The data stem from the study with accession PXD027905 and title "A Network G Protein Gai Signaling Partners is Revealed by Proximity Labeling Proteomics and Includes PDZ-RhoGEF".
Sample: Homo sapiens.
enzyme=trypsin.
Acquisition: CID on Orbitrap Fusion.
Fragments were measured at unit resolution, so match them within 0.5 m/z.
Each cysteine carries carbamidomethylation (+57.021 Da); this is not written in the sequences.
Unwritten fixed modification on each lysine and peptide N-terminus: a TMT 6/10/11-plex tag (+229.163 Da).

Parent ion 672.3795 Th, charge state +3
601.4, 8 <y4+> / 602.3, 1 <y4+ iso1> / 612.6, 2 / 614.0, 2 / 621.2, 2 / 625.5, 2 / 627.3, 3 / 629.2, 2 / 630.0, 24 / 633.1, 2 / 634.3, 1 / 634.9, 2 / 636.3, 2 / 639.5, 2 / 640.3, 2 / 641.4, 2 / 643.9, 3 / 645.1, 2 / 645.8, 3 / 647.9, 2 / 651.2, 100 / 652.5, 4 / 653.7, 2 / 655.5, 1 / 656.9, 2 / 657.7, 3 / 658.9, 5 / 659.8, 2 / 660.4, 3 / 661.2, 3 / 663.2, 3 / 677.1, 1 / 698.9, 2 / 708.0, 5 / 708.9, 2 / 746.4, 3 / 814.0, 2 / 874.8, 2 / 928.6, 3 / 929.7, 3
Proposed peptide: M[+15.9949]KM[+15.9949]PTFSTPGAK
How sure: 90%
Molecular formula: C81[13C]12H154N17[15N]3O24S2 | From protein: Neuroblast differentiation-associated protein AHNAK (AHNAK, Q09666) | Residues: 631-642 | Observed mass: 2014.117 Da | Stretches of unproven order: M1-T8, P9-K12